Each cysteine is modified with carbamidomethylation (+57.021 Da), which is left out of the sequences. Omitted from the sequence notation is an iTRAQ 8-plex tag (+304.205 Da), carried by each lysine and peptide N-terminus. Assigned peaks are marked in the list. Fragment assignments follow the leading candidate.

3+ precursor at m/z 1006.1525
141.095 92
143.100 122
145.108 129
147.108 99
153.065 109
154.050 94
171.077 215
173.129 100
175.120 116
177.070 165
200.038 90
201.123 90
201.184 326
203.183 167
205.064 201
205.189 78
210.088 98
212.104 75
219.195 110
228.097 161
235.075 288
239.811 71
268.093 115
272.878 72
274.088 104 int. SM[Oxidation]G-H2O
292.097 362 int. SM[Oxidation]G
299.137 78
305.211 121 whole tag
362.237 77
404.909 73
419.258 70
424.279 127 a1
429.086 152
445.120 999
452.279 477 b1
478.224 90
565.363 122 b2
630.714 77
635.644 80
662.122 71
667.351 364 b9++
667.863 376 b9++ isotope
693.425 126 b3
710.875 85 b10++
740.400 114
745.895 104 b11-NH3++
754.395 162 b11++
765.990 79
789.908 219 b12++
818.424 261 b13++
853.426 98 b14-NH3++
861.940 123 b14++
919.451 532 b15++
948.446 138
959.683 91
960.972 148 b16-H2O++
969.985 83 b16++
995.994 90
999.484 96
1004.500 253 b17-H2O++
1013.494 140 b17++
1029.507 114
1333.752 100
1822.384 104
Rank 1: FLQGRPSQDSSAGSDTSLEGATSM[Oxidation]GLP [high]
Modified residues: oxidation on M24; Error: -1.4 ppm; Backbone bonds with an ion: 12 of 26; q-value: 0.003; Protein match: NAD(+) hydrolase SARM1 (Sarm1, D3ZUM2); Observed mass: 3015.436 Da; Residues whose order the peaks leave open: G4-D9, L18-P27

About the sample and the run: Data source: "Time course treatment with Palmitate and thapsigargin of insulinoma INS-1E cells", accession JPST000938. The sample material stems from Rattus rattus. The digest was prepared with trypsin. For these measurements the instrument was LTQ Orbitrap Velos and fragmentation was done by HCD.